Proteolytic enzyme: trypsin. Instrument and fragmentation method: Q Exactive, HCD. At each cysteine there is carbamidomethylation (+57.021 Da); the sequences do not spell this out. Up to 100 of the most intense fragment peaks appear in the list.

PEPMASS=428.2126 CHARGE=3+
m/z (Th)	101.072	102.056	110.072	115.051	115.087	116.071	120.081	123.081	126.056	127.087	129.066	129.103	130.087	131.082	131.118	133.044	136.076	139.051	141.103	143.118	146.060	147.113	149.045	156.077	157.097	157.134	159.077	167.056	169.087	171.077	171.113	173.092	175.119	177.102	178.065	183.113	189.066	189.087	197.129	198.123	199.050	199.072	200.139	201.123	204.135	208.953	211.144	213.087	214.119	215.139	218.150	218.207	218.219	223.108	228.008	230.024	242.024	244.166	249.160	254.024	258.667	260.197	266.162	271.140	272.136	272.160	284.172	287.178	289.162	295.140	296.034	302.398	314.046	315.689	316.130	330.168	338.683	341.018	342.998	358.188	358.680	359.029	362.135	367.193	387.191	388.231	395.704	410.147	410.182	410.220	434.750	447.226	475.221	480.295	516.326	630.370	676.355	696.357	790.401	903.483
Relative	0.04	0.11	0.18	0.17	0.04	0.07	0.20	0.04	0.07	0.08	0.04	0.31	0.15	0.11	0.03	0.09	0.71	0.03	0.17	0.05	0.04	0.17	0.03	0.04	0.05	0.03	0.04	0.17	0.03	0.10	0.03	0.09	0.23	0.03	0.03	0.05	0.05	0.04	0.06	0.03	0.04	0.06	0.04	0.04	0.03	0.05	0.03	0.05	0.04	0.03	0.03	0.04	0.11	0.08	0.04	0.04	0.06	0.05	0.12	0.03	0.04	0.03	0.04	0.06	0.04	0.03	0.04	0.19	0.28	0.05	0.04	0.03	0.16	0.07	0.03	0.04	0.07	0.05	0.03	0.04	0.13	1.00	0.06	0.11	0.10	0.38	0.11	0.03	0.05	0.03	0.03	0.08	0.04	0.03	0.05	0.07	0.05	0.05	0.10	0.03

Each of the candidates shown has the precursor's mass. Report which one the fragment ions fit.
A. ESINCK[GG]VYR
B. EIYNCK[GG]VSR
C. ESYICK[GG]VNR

C, ESYICK[GG]VNR. Matched ions (b and y): 2 for A, 1 for B and 8 for C.

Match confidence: 99%
Explained peaks: 136.076 -> immonium Y, 388.231 -> y3, 289.162 -> y2, 175.119 -> y1, 102.056 -> a1, 395.704 -> y5²⁺, 790.401 -> y5, 387.191 -> y5-NH3²⁺, 133.044 -> immonium C(cam), 315.689 -> y4²⁺, 630.370 -> y4, 199.072 -> b2-H2O, 362.135 -> b3-H2O, 272.136 -> y2-NH3, 189.087 -> a2, 475.221 -> b4-H2O, 903.483 -> y6